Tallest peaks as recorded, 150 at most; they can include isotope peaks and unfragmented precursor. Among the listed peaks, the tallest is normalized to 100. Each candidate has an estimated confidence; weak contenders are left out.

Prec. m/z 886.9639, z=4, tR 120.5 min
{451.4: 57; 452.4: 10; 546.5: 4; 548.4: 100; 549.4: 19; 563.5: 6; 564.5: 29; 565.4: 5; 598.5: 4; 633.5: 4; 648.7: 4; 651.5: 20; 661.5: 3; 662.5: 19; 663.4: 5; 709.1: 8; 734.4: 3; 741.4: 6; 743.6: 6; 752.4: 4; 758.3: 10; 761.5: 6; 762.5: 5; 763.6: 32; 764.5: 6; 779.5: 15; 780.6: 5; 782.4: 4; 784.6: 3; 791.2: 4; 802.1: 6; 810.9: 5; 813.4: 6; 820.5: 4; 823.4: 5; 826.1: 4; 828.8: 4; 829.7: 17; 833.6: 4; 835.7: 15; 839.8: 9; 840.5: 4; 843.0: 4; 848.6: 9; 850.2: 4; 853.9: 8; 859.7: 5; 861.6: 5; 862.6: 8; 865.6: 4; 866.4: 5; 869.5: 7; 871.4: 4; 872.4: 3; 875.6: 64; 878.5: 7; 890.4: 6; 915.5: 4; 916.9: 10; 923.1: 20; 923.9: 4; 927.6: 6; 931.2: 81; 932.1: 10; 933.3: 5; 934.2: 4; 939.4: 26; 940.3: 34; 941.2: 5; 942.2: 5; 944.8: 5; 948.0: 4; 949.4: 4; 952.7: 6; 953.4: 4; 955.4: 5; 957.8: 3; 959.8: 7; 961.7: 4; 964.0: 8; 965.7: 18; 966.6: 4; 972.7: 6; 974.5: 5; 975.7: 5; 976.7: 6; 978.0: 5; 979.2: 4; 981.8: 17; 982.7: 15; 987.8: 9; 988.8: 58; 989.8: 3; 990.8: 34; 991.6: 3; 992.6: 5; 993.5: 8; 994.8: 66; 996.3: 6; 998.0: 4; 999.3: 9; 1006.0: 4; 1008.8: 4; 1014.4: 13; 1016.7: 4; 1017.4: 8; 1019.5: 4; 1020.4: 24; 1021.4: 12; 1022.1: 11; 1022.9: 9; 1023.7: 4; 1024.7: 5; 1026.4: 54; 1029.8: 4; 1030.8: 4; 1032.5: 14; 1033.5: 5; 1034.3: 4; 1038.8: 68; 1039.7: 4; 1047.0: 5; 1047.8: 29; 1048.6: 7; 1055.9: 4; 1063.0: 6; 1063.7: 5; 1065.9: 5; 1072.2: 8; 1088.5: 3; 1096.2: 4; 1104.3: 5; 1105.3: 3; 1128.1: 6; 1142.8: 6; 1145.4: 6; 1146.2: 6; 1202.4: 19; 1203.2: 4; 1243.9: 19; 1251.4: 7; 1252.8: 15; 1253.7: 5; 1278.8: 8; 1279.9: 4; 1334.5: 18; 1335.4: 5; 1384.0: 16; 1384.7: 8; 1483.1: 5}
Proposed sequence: SRQELEQHSVDTASTSDAVTFITYVQSLK(+304.21) 99%
Calculated monoisotopic mass: 3543.8018 Da; Intensity explained: 31%; Backbone bonds with an ion: 9 of 28; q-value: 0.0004; Neutral mass: 3543.826 Da
Fragment ions:
| m/z | ion |
|---|---|
| 451.4 | y1 |
| 452.4 | y1 isotope |
| 548.4 | b9++ |
| 564.5 | y2 |
| 565.4 | y2 isotope |
| 651.5 | y3 |
| 779.5 | y4 |
| 780.6 | y4 isotope |
| 835.7 | b15++ or b23+++ |
| 871.4 | b7 |
| 923.1 | b25+++ |
| 965.7 | b26+++ |
| 988.8 | y15++ or b27-H2O+++ |
| 994.8 | b27+++ |
| 1032.5 | y16++ or b28+++ |
| 1142.8 | y7 |
| 1202.4 | b22++ |
| 1243.9 | b23-H2O++ |
| 1252.8 | b23++ |
| 1334.5 | b24++ |
| 1384.0 | b25++ |

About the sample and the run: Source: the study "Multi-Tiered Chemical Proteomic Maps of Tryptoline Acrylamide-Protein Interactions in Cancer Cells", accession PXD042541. Taxon: Homo sapiens. Sample conditions: strain: Ramos; material: cells. The proteins were cleaved with trypsin. Peptides were fragmented with CID. Fragment masses are of low resolution, good to about 0.5 m/z.